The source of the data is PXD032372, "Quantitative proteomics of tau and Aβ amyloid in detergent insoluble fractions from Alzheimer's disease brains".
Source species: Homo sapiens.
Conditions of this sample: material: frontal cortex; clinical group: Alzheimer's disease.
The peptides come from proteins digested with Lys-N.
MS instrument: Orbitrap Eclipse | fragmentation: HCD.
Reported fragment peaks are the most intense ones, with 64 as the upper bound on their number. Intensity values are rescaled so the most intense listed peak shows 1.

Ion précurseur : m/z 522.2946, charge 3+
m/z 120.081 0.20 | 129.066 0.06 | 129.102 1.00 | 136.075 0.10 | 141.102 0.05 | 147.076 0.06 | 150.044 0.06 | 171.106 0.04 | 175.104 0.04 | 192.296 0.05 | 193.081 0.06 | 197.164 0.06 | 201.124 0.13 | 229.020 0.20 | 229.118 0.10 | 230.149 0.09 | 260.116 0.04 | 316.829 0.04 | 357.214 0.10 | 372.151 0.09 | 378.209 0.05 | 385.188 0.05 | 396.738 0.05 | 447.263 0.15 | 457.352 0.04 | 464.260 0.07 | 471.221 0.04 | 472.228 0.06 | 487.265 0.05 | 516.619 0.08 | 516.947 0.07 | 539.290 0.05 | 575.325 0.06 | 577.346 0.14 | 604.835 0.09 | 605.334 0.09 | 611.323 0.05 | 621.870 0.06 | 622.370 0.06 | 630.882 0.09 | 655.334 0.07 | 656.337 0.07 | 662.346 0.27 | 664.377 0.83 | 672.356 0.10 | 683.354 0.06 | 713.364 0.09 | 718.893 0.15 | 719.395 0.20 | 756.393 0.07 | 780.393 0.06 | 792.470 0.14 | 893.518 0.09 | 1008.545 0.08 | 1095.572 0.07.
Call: KLDLSDTKSIRAFA (firm)
Theoretical neutral mass: 1563.8621 Da
Error: -0.1 ppm
Bonds covered: 10 of 13
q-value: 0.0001
Order taken from the database: R11-A14
Peak labels: 464.260 y4; 577.346 y5; 664.377 y6; 792.470 y7; 396.738 y7(2+); 893.518 y8; 447.263 y8(2+); 1008.545 y9; 1095.572 y10; 604.835 y11(2+); 662.346 y12(2+); 718.893 y13(2+); 357.214 b3; 672.356 b6; 539.290 y10-H2O(2+); 655.334 b6-NH3; 516.619 p-NH3(3+); 201.124 internal LS; 229.118 internal LD; 230.149 internal TK; 120.081 imm. F; 605.334 y11(2+) M+1; 719.395 y13(2+) M+1